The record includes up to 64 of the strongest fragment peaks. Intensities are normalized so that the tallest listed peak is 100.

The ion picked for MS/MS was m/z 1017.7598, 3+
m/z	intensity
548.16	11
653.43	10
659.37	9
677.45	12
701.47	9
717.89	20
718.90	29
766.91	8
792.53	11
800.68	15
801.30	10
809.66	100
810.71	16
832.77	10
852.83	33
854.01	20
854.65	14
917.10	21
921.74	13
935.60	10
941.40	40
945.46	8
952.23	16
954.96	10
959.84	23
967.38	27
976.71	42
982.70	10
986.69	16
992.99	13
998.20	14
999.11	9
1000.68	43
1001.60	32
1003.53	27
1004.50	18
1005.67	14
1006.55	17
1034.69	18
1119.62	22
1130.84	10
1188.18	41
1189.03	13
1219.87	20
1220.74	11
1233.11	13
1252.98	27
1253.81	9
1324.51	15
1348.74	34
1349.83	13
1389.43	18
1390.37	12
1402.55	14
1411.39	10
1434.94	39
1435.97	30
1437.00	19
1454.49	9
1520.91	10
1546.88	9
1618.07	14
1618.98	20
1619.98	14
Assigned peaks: 677.45 [y6], 792.53 [y7], 1034.69 [y9], 1219.87 [y11], 1348.74 [y12], 1520.91 [y14], 809.66 [y15 2+], 967.38 [y18 2+], 1411.39 [y25 2+], 941.40 [y25 3+], 1119.62 [b9], 653.43 [b11 2+], 1434.94 [b12], 717.89 [b12 2+], 852.83 [b15 2+], 917.10 [b16 2+], 945.46 [b17 2+], 1130.84 [b20 2+], 1188.18 [b21 2+], 1252.98 [b22 2+], 854.65 [b23 3+], 659.37 [y6-H2O], 701.47 [b6-H2O], 1000.68 [b18-H2O 2+], 1324.51 [y24 2+ or b24 2+], 1220.74 [y11 M+1], 1349.83 [y12 M+1], 1435.97 [b12 M+1]
Peptide: TEC(pam)EGKREDEGEPGDEGQLEDEGSQEK
Reliability: 0.65
Precursor neutral mass: 3050.258 Da

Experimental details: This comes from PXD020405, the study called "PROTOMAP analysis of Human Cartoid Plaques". Sample species: Homo sapiens. Experimental condition: material: carotid atherosclerotic plaque tissue; clinical group: carotid atherosclerosis; method: SDS-PAGE in-gel tryptic digest, label-free LC-MS/MS; fraction: gel band 16. Proteins were digested with trypsin. Ion dissociation was performed by CID. Fragment tolerance: 0.5 m/z.